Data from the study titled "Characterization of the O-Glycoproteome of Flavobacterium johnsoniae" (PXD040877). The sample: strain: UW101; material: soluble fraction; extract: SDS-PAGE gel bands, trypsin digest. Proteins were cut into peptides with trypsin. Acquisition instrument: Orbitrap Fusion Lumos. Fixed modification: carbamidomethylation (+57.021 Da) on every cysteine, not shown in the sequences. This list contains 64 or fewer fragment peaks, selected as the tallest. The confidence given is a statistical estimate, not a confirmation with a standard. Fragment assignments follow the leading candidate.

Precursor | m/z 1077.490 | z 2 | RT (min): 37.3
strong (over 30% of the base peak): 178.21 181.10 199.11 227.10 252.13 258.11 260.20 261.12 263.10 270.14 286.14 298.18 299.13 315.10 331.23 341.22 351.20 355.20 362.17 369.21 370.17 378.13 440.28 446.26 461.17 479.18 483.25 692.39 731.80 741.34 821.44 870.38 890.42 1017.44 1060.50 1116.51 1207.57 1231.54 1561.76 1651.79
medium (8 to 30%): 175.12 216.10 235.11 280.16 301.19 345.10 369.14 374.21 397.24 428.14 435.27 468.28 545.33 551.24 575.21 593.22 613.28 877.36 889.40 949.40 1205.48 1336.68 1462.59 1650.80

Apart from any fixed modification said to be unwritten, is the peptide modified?
Negative.

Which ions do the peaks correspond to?
a2 = 235.11, y2 = 260.20, b2 = 263.10, int. VDA = 286.14, y3 = 331.23, int. PEK = 355.20, int. FVD = 362.17, b3 = 378.13, y4 = 446.26, b4-H2O = 461.17, b4 = 479.18, y5 = 545.33, b5-H2O = 575.21, b5 = 593.22, int. PEKEE = 613.28, y6 = 692.39, b12^2+ = 731.80, int. PEKEEQ = 741.34, y7 = 821.44, b10 = 1205.48, y10 = 1207.57, b12 = 1462.59, y13 = 1561.76

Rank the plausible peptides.
FDDTNPEKEEQEFVDAIK (near certain, 99%)

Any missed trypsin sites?
Total missed: 1 (after K8).

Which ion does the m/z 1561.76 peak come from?
It is y13 at m/z 1561.76: the last 13 residues (PEKEEQEFVDAIK), charge 1+.